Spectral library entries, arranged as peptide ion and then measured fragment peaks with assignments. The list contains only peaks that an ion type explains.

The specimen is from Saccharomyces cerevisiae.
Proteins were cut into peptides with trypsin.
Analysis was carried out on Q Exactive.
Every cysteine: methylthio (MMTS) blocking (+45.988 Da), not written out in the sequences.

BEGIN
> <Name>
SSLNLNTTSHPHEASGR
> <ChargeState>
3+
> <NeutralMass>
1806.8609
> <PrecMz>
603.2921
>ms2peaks
> 147.076  13 <a(2)>
> 175.071  19 <b(2)>
> 270.145  17 <b(3)-H2O>
> 390.211  12 <y(4)>
> 519.251  11 <y(5)>
> 539.753  11 <y(10)^2>
> 590.279  18 <y(11)^2>
> 638.785  11 <y(12)-NH3^2>
> 647.297  22 <y(12)^2>
> 656.306  13 <y(6)>
> 703.841  21 <y(13)^2>
> 752.349  11 <y(14)-NH3^2>
> 753.361  100 <y(7)>
> 760.862  13 <y(14)^2>
> 890.422  12 <y(8)>
> 977.452  11 <y(9)>
END
Certainty: almost certain

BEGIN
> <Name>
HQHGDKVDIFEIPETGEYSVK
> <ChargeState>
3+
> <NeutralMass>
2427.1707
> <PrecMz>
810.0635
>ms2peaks
> 199.107  4 <internal-PE-CO>
> 201.123  3 <internal-DI-CO>
> 215.138  3 <internal-EI-CO>
> 227.102  6 <internal-PE>
> 229.118  3 <internal-DI>
> 243.133  2 <internal-EI>
> 246.180  2 <y(2)>
> 248.113  3 <b(2)-H2O>
> 249.097  8 <b(2)-NH3>
> 249.122  4 <internal-FE-CO>
> 266.124  19 <b(2)>
> 277.118  8 <internal-FE>
> 328.149  4 <internal-PET>
> 333.211  4 <y(3)>
> 385.171  8 <b(3)-H2O>
> 390.201  4 <internal-IFE>
> 459.213  10 <b(8)^2>
> 496.280  8 <y(4)>
> 505.243  15 <y(9)^2>
> 514.213  5 <internal-PETGE>
> 515.755  8 <b(9)^2>
> 575.227  4 <b(5)>
> 580.277  4 <b(10)-H2O^2>
> 589.289  6 <b(10)^2>
> 644.800  2 <b(11)-H2O^2>
> 653.811  20 <b(11)^2>
> 677.276  5 <internal-PETGEY>
> 703.327  4 <b(6)>
> 710.352  5 <b(12)^2>
> 783.385  17 <y(7)>
> 894.411  3 <y(8)-H2O>
> 912.436  7 <y(8)>
> 917.422  7 <b(8)>
> 991.472  4 <y(9)-H2O>
> 1009.481  100 <y(9)>
> 1030.506  6 <b(9)>
> 1122.568  10 <y(10)>
> 1251.602  8 <y(11)>
> 1306.616  8 <b(11)>
> 1398.674  6 <y(12)>
> 1419.702  9 <b(12)>
END
Certainty: almost certain

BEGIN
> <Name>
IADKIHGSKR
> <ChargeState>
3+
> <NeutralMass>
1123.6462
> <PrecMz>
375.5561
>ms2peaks
> 84.081  29 <immonium K-NH3>
> 86.097  100 <immonium L/I>
> 157.134  9 <a(2)>
> 175.119  25 <y(1)>
> 315.165  7 <internal-ADK>
> 413.256  8 <y(7)^2>
> 428.252  6 <b(4)>
> 447.267  9 <y(4)>
> 506.289  28 <y(9)^2>
> 584.324  31 <y(5)>
> 697.413  7 <y(6)>
END
Certainty: almost certain